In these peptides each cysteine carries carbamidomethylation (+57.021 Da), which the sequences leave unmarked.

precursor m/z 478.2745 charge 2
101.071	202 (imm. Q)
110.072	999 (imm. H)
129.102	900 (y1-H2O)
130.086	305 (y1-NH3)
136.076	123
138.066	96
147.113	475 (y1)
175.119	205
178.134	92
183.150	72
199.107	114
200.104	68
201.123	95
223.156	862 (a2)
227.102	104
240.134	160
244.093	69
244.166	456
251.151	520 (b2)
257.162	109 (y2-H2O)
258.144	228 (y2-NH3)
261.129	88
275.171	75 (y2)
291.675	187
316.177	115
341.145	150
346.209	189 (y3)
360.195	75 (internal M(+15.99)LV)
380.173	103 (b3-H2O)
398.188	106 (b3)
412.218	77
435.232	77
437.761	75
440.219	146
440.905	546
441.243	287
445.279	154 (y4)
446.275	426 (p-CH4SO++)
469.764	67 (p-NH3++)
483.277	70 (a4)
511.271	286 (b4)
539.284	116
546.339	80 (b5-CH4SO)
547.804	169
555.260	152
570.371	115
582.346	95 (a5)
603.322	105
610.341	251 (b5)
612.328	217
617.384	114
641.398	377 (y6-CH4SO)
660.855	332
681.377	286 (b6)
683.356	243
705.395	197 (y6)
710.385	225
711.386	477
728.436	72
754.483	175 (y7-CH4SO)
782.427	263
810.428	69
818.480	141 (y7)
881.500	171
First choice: HIM(+15.99)LVAQK
Estimated probability: 99%
PTMs: oxidation on M3
Chemical formula: C42H74N12O11S
Precursor mass error: +2.5 ppm
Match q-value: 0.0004
Source protein: Lon protease (lon, A0AAW9CU77)
Residues: 25-32
Protein's organism: Burkholderia thailandensis
Precursor neutral mass: 954.534 Da
Order not fixed by the main ion series: none

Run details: Organisms in this study: Homo sapiens and Burkholderia thailandensis. The study applies BONCAT labelling (azidonorleucine incorporated through an engineered methionyl-tRNA synthetase, then biotin click chemistry and streptavidin enrichment) to Burkholderia thailandensis. It profiles the bacterial proteome during infection of A549 human lung epithelial cells and compares it with bacterial monoculture in LB. Input lysates and enriched eluates were analysed, with three biological replicates per condition for the quantitative comparison. Conditions of this sample: extract: total lysate (input); fraction: gel band 10. Proteins were cut into peptides with trypsin. Data were collected on Q Exactive.